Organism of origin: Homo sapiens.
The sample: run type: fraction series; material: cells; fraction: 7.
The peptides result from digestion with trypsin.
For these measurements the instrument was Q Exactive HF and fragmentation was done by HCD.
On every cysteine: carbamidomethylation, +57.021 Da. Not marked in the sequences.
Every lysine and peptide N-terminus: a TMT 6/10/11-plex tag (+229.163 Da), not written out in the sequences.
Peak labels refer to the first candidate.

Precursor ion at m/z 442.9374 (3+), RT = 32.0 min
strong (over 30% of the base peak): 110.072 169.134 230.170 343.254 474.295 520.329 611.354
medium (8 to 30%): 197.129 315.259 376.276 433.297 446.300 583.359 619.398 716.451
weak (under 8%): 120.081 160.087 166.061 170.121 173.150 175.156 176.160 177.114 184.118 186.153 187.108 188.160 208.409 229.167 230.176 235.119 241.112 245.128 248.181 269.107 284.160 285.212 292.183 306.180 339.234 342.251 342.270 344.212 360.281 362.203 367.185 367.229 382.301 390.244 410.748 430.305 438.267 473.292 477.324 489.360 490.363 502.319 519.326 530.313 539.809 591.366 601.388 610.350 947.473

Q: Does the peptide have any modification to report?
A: No modifications to list.

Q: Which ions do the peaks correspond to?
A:
ion	m/z
immonium H	110.07
internal PV-CO	169.13
internal VS	187.11
internal PV	197.13
whole tag	230.17
internal HP	235.12
internal MH-CO	241.11
internal MH	269.11
internal PVS	284.16
b3^2+	306.18
a1	315.26
b1	343.25
y1	376.28
y2	433.30
a2	446.30
b2	474.30
y3-H2O	502.32
y3	520.33
a3	583.36
y4-H2O	601.39
b3	611.35
y4	619.40
y5	716.45

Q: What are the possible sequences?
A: IMHPVSGK (prob. 0.99)

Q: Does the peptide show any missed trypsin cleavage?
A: No missed cleavages.

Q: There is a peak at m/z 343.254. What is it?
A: m/z 343.254: b1, the first residue (I), charge 1+.

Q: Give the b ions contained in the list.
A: b1, b2 and b3.